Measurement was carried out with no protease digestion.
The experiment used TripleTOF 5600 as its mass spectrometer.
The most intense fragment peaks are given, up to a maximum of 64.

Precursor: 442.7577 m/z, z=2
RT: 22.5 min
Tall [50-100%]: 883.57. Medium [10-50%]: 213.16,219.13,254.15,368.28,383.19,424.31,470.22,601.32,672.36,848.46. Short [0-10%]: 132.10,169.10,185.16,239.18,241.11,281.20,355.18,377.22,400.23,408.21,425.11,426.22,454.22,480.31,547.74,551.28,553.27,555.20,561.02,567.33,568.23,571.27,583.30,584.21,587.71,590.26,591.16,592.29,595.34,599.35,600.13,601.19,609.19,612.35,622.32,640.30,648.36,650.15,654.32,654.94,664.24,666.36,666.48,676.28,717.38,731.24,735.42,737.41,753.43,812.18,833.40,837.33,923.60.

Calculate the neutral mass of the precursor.
The neutral mass is 883.501 Da, from (m/z − 1.00728) × 2.

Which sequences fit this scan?
VIAPVGESL [95%]

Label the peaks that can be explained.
[(132.10, "y1"), (219.13, "y2"), (601.32, "y6"), (672.36, "y7"), (213.16, "b2"), (480.31, "b5"), (666.36, "b7"), (753.43, "b8"), (583.30, "y6-H2O"), (654.32, "y7-H2O"), (648.36, "b7-H2O"), (735.42, "b8-H2O"), (254.15, "internal PVG"), (383.19, "internal PVGE"), (470.22, "internal PVGES")]

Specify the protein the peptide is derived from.
DnaJ homolog subfamily C member 15 (DNAJC15, Q9Y5T4), residues 6 to 14.

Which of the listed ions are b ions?
b2, b5, b7 and b8.

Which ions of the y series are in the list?
y1, y2, y6 and y7.

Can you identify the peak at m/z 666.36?
m/z 666.36 is due to b7, that is, the first 7 residues (VIAPVGE), charge 1+.